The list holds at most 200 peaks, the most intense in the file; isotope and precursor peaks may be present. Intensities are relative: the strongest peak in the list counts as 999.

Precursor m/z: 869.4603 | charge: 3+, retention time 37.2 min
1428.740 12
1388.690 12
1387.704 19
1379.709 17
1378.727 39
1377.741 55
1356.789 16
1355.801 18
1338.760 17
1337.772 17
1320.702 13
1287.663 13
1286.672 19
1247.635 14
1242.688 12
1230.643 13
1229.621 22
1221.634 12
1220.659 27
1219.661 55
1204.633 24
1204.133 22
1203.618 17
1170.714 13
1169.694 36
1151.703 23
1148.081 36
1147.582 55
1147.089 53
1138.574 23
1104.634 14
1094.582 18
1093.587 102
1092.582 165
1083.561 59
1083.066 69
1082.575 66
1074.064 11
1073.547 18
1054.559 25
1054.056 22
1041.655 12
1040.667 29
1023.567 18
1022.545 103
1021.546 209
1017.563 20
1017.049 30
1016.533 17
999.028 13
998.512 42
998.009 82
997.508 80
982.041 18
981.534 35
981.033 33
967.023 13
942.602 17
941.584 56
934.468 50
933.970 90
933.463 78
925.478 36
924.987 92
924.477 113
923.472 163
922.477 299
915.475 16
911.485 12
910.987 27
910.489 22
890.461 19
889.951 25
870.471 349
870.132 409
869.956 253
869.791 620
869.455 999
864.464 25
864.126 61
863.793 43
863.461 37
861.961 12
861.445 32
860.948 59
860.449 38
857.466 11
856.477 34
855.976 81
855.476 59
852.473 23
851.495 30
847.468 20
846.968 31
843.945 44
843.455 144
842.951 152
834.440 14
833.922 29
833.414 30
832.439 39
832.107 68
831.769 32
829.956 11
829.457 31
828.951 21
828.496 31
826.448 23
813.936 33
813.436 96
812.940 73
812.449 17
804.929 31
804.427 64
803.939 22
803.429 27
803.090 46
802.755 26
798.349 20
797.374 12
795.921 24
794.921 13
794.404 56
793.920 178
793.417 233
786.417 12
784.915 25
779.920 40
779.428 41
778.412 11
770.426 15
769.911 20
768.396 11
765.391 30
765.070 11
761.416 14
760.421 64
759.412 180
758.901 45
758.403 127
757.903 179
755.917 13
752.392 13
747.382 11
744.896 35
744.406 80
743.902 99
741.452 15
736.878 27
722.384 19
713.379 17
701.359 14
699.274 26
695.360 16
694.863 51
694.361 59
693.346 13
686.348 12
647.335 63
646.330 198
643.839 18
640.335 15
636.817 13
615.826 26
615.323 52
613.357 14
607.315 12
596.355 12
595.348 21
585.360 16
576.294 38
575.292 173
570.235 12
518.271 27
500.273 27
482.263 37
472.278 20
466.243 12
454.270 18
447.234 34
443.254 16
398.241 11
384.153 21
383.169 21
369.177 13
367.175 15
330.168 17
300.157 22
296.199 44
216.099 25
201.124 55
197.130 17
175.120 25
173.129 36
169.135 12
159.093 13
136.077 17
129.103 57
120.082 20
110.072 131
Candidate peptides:
  LSIEGLKSLYDTGHAVYLAGAGNTR, 99%
Intensity explained: 51%; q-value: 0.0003; Precursor neutral mass: 2605.359 Da; Order not fixed by the main ion series: G22-T24
Fragment annotation:
- imm H, 110.072
- imm Y, 136.077
- a2, 173.129
- y1, 175.120
- b2, 201.124
- internal NT, 216.099
- b3-H2O, 296.199
- internal IEG, 300.157
- internal SIE, 330.168
- internal TGHA, 367.175
- b4, 443.254
- y4, 447.234
- a5, 472.278
- b5-H2O, 482.263
- b5, 500.273
- y5, 518.271
- y6, 575.292
- y6 isotope, 576.294
- a6, 585.360
- b6-H2O, 595.348
- b6-H2O isotope, 596.355
- b6, 613.357
- y12(2+), 615.323
- y12(2+) isotope, 615.826
- y13(2+), 643.839
- y7, 646.330
- y7 isotope, 647.335
- y14(2+), 694.361
- y14(2+) isotope, 694.863
- y14(2+) 2nd isotope, 695.360
- b7, 741.452
- b14(2+), 757.903
- b14(2+) isotope, 758.403
- b14(2+) 2nd isotope, 758.901
- y8, 759.412
- y8 isotope, 760.421
- b15-NH3(2+), 784.915
- b15(2+), 793.417
- b15(2+) isotope, 793.920
- y23(3+), 802.755
- y23(3+) isotope, 803.090
- y23(3+) 2nd isotope, 803.429
- b8, 828.496
- y24(3+), 831.769
- y24(3+) isotope, 832.107
- y24(3+) 2nd isotope, 832.439
- y16(2+), 833.414
- y16(2+) isotope, 833.922
- b16-NH3(2+), 834.440
- b16(2+), 842.951
- b16(2+) isotope, 843.455
- parent-H2O(3+), 863.461
- parent-H2O(3+) isotope, 863.793
- parent-H2O(3+) 2nd isotope, 864.126
- parent-H2O(3+) 3rd isotope, 864.464
- y17(2+), 889.951
- b17-H2O(2+), 915.475
- y9, 922.477
- y9 isotope, 923.472
- y9 2nd isotope, 924.477
- y9 3rd isotope, 925.478
- y18(2+), 933.463
- y18(2+) isotope, 933.970
- y18(2+) 2nd isotope, 934.468
- b9, 941.584
- b18(2+), 981.033
- b18(2+) isotope, 981.534
- b18(2+) 2nd isotope, 982.041
- y19(2+), 997.508
- y19(2+) isotope, 998.009
- y19(2+) 2nd isotope, 998.512
- b19(2+), 1016.533
- y10, 1021.546
- y10 isotope, 1022.545
- y20(2+), 1054.056
- y20(2+) isotope, 1054.559
- y21-H2O(2+), 1073.547
- y21-NH3(2+), 1074.064
- y21(2+), 1082.575
- y11, 1092.582
- y11 isotope, 1093.587
- y11 2nd isotope, 1094.582
- b10, 1104.634
- y22-NH3(2+), 1138.574
- y22(2+), 1147.089
- y22(2+) isotope, 1147.582
- y22(2+) 2nd isotope, 1148.081
- y23(2+), 1203.618
- b11, 1219.661
- b11 isotope, 1220.659
- y13, 1286.672
- b12, 1320.702
- b13, 1377.741
- y14, 1387.704

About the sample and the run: The origin of the sample is Desulfofundulus sp. TPOSR. Sample conditions: strain: TPOSR (DSM 110707); genome: GCF_011393055.1; material: cells; treatment: lactate (20 mM) as electron donor; time: mid-exponential phase. Cleaved with trypsin. Instrument: Orbitrap Exploris 480 (fragmentation by HCD).